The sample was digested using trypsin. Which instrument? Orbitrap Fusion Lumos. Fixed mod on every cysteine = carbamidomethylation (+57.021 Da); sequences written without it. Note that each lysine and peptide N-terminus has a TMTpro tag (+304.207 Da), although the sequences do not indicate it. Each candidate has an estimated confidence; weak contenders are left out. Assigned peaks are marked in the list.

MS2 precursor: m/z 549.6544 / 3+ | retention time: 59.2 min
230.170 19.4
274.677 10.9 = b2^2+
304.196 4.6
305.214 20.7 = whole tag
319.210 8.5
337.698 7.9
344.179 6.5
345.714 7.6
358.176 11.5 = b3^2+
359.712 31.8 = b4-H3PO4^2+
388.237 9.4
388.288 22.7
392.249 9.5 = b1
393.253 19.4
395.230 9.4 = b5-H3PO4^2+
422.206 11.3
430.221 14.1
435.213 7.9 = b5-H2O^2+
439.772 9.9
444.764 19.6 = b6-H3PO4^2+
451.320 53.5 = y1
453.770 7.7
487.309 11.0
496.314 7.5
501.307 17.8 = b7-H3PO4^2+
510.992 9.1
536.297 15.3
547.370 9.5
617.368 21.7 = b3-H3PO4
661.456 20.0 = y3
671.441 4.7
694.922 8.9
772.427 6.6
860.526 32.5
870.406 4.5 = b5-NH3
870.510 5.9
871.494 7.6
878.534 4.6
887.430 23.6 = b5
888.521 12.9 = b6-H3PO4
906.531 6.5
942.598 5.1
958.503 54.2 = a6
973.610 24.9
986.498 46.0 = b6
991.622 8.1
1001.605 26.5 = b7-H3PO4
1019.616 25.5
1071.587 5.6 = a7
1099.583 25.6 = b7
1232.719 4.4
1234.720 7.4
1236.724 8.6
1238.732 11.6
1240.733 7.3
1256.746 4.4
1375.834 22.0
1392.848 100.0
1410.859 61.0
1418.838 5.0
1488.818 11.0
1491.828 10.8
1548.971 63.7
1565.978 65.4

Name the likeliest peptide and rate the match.
SRS[+79.9663]TAVIPK
Assignment confidence: 95%
Alternatives: SRST[+79.9663]AVIPK, 5%
Too few site-determining ions to place the modification firmly.

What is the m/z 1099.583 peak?
m/z 1099.583 is assigned as b7, that is, the first 7 residues (SRSTAVI), charge 1+.

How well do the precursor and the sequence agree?
Taking 549.6544 as the calculated m/z, the error equals 0.0 ppm.

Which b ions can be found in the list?
b1, b2, b3, b5, b6 and b7.